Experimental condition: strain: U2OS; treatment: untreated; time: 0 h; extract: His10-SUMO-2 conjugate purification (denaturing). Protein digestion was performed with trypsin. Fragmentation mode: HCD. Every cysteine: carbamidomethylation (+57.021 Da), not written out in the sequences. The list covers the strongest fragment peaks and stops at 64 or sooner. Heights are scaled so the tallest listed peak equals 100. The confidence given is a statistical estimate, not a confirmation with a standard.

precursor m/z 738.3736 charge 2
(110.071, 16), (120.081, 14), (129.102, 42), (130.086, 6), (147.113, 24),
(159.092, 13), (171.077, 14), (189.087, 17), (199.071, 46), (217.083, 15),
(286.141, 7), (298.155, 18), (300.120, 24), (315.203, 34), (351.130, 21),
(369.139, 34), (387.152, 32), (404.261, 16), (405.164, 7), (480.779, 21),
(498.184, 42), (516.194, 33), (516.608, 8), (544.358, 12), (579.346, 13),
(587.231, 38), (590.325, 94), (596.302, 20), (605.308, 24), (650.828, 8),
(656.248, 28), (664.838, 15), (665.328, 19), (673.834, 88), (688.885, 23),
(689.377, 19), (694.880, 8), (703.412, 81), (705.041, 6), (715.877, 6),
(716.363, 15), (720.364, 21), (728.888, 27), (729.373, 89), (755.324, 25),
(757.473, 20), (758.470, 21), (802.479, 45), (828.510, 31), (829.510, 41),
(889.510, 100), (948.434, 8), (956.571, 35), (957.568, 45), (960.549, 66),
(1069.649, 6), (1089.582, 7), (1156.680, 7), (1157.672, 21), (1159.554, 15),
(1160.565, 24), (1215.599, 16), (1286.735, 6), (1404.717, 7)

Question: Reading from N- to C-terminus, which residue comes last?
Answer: Residue: lysine (K).

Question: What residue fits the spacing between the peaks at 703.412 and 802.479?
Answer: Observed difference: 99.067. Matching residue: valine (V). Residue mass: 99.068.

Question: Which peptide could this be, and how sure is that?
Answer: (pyro)-QSTSEASVLGERTK
P(correct): 99%
Other candidates: none

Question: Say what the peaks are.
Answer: y1-H2O 129.102 | y1-NH3 130.086 | y1 147.113 | a2 171.077 | internal-ST 189.087 | b2 199.071 | internal-SE 217.083 | b3 300.120 | b4-H2O 369.139 | b4 387.152 | y3 404.261 | internal-STSE 405.164 | y9^2 480.779 | b5-H2O 498.184 | b5 516.194 | b6 587.231 | y5 590.325 | b7-H2O 656.248 | y6 703.412 | precursor-H2O^2 729.373 | b8-H2O 755.324 | y7 802.479 | y8 889.510 | y9 960.549 | y10 1089.582

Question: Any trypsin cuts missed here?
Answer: The sequence shows 1: after R12.

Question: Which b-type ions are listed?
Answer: b2, b3, b4, b5 and b6.

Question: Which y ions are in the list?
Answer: y1, y3, y5, y6, y7, y8, y9 and y10.